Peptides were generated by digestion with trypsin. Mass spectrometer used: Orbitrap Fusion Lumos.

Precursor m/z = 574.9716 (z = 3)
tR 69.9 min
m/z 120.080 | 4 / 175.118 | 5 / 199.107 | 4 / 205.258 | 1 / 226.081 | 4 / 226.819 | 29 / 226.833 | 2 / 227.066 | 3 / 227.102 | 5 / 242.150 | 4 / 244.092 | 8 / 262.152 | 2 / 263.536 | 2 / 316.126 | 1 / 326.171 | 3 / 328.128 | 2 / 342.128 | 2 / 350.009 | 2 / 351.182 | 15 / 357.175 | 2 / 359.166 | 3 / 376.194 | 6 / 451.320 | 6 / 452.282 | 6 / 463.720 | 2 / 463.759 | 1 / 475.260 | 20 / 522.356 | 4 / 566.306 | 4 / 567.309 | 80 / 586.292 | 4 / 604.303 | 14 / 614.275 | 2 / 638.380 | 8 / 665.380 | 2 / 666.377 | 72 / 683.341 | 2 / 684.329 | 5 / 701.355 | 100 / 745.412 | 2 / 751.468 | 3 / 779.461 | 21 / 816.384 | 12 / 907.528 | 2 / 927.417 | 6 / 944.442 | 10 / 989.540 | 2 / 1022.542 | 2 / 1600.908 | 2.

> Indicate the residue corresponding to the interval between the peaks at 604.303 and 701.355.
Taking the difference yields 97.052, in agreement with proline (P), residue mass 97.053.

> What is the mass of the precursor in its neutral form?
The m/z less the proton mass (1.00728), all multiplied by 3, is 1721.893 Da.

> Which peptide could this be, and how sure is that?
(tmtpro)-FDVLQDPEVNSR
Probability: 0.99

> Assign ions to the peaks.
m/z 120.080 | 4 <immonium F> / 175.118 | 5 <y1> / 199.107 | 4 <PE-28 internal> / 205.258 | 1 <n/a> / 226.081 | 4 <n/a> / 226.819 | 29 <n/a> / 226.833 | 2 <n/a> / 227.066 | 3 <n/a> / 227.102 | 5 <PE internal> / 242.150 | 4 <LQ internal> / 244.092 | 8 <QD internal> / 262.152 | 2 <y2> / 263.536 | 2 <n/a> / 316.126 | 1 <n/a> / 326.171 | 3 <PEV internal> / 328.128 | 2 <n/a> / 342.128 | 2 <DPE internal> / 350.009 | 2 <n/a> / 351.182 | 15 <y6^2> / 357.175 | 2 <LQD internal> / 359.166 | 3 <y3-17> / 376.194 | 6 <y3> / 451.320 | 6 <n/a> / 452.282 | 6 <b1> / 463.720 | 2 <y8-18^2> / 463.759 | 1 <n/a> / 475.260 | 20 <y4> / 522.356 | 4 <n/a> / 566.306 | 4 <n/a> / 567.309 | 80 <b2> / 586.292 | 4 <y5-18> / 604.303 | 14 <y5> / 614.275 | 2 <n/a> / 638.380 | 8 <a3> / 665.380 | 2 <n/a> / 666.377 | 72 <b3> / 683.341 | 2 <y6-18> / 684.329 | 5 <y6-17> / 701.355 | 100 <y6> / 745.412 | 2 <n/a> / 751.468 | 3 <a4> / 779.461 | 21 <b4> / 816.384 | 12 <y7> / 907.528 | 2 <n/a> / 927.417 | 6 <y8-17> / 944.442 | 10 <y8> / 989.540 | 2 <n/a> / 1022.542 | 2 <b6> / 1600.908 | 2 <n/a>.

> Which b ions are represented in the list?
b1, b2, b3, b4 and b6.

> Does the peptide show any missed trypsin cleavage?
None present.

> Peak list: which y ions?
y1, y2, y3, y4, y5, y6, y7 and y8.